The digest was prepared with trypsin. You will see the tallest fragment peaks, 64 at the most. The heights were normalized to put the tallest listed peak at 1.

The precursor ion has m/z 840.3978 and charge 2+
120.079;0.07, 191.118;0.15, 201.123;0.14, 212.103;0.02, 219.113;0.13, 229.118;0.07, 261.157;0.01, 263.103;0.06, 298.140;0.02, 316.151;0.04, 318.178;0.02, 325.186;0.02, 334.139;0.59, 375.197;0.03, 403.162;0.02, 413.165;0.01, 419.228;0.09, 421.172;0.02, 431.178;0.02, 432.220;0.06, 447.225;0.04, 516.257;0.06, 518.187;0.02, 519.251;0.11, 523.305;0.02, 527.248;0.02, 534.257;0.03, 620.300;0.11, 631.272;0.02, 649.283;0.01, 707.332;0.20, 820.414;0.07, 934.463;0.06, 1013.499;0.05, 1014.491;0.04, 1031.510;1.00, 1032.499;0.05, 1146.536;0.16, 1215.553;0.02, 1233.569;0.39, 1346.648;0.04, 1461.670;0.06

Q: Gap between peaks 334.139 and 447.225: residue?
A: Spacing 113.086 -> leucine or isoleucine (L/I), residue mass 113.084.

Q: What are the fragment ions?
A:
261.157,y3
318.178,y4
375.197,y5
432.220,y6
519.251,y7
620.300,y8
707.332,y9
820.414,y10
934.463,y11
1031.510,y12
516.257,y12^2
1146.536,y13
1233.569,y14
1346.648,y15
1461.670,y16
219.113,b2
334.139,b3
447.225,b4
534.257,b5
649.283,b6
1013.499,y12-H2O
1014.491,y12-NH3
1215.553,y14-H2O
631.272,b6-H2O
191.118,a2
419.228,a4
201.123,IS internal
212.103,PN internal
229.118,DI internal
263.103,FD internal
298.140,DIS-H2O internal
316.151,DIS internal
325.186,PNL internal
431.178,DISD internal
120.079,imm. F

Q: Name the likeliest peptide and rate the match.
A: AFDISDPNLSTSGGGGGK (prob. 99%)

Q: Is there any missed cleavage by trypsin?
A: None present.

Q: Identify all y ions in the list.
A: y3, y4, y5, y6, y7, y8, y9, y10, y11, y12, y13, y14, y15 and y16.

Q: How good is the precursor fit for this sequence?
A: From the calculated m/z, 840.3972, an error of +0.7 ppm follows.

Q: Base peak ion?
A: m/z 1031.510 = y12; the last 12 residues (PNLSTSGGGGGK), charge 1+.